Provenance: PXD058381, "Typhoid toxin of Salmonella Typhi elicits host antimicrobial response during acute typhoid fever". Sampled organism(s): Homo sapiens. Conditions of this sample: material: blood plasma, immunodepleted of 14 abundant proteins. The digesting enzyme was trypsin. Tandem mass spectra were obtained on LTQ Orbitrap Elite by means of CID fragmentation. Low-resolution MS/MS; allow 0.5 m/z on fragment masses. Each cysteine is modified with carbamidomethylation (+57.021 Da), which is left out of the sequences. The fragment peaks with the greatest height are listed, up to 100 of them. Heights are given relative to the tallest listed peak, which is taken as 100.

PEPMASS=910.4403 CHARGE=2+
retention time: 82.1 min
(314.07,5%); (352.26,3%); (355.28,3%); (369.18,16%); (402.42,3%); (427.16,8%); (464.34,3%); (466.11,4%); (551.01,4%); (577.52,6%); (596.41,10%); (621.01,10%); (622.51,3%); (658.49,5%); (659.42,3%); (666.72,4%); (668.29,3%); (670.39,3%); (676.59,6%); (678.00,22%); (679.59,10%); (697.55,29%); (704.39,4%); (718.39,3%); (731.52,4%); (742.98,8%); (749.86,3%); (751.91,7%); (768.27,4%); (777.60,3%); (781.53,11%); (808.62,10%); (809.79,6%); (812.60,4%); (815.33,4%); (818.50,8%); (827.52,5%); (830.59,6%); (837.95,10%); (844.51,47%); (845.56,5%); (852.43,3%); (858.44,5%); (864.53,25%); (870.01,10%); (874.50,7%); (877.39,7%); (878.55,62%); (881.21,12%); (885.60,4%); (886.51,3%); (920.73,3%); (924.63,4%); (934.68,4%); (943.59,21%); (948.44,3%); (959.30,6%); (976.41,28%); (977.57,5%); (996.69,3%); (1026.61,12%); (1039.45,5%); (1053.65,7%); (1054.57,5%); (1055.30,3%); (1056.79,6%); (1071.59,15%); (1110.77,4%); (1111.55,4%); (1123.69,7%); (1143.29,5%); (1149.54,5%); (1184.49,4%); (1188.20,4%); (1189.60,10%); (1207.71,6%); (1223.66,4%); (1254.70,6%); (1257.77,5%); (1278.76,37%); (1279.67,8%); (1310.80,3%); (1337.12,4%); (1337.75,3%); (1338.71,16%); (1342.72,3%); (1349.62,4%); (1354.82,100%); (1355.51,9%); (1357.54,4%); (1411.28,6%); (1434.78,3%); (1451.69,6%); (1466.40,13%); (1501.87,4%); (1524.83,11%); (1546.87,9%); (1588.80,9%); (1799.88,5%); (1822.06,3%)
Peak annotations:
369.18 y3 +HGR
596.41 y5 +NI
697.55 y6 +T
844.51 y7 +F
943.59 y8 +V
1071.59 y9 +Q
1257.77 y10 +W
1354.82 y11 +P
678.00 y11++
1501.87 y12 +F
808.62 y13++ +N
466.11 b4
877.39 b7 +PWQ
976.41 b8 +V
1123.69 b9 +F
1338.71 b11 +TN
1451.69 b12 +I
1588.80 b13 +H
352.26 y3-NH3
464.34 y4-H2O
827.52 y7-NH3
1053.65 y9-H2O
1337.75 y11-NH3
1434.78 b12-NH3
845.56 y7 13C
977.57 b8 13C
Rank 1: M[Oxidation]GNFPWQVFTNIHGR, probability 0.99
Modified residues: oxidation on M1 | Precursor error: +2.0 ppm | Backbone bonds with an ion: 12 of 14 | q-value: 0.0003 | Order taken from the database: M1-G2, G14-R15